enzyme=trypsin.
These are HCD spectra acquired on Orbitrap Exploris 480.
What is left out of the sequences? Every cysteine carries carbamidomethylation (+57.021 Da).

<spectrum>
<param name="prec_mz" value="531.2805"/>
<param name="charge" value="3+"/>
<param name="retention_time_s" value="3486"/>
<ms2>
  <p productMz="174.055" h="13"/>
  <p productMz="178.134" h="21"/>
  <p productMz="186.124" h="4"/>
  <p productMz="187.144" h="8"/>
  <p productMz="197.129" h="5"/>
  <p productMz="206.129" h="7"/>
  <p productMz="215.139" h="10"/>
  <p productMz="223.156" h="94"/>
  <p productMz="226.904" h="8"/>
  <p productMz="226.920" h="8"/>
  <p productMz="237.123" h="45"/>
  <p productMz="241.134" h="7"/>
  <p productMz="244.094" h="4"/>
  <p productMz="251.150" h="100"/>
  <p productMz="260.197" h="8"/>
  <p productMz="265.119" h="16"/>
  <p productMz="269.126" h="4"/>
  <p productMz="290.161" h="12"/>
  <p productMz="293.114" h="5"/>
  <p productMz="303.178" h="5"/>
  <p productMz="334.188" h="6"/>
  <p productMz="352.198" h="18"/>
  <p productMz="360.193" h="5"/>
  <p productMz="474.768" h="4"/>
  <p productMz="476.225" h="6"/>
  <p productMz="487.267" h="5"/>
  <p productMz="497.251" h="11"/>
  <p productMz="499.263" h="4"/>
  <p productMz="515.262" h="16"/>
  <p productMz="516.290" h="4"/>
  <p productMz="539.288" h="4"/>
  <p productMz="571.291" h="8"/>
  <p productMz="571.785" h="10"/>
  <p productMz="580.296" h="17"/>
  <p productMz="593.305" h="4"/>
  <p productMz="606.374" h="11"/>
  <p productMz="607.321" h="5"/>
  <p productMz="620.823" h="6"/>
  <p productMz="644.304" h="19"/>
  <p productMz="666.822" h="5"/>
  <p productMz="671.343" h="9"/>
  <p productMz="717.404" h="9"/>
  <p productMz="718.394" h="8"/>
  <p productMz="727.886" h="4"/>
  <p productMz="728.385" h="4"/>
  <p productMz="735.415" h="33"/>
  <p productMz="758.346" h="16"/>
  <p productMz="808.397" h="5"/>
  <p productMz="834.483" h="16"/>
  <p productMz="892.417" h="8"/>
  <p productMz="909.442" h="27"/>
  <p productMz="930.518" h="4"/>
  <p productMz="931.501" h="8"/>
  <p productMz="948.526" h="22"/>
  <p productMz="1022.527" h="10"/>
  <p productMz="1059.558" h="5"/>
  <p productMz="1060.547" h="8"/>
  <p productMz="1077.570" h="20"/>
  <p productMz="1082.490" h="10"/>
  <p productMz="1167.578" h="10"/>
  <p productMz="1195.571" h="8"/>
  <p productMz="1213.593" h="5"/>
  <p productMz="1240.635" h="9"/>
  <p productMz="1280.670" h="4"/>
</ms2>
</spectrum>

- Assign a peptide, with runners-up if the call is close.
  HLTYENVERW[Trp->Kynurenin]LK
Chance of being right: 0.90

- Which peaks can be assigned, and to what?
  187.144: LT-CO internal, 197.129: LT-H2O internal, 215.139: LT internal, 223.156: a2, 237.123: TY-CO internal, 244.094: EN internal, 251.150: b2, 260.197: y2, 265.119: TY internal, 293.114: YE internal, 334.188: b3-H2O, 352.198: b3, 474.768: y7²⁺, 476.225: ERW[Trp->Kynurenin] internal, 487.267: a4, 497.251: b4-H2O, 499.263: NVER internal, 515.262: b4, 539.288: y8²⁺, 571.785: b9²⁺, 606.374: y4, 620.823: y9²⁺, 644.304: b5, 666.822: b10²⁺, 671.343: y10²⁺, 717.404: y5-H2O, 718.394: y5-NH3, 727.886: y11²⁺, 728.385: y11²⁺ iso1, 735.415: y5, 758.346: b6, 834.483: y6, 930.518: y7-H2O, 931.501: y7-NH3, 948.526: y7, 1059.558: y8-H2O, 1060.547: y8-NH3, 1077.570: y8, 1240.635: y9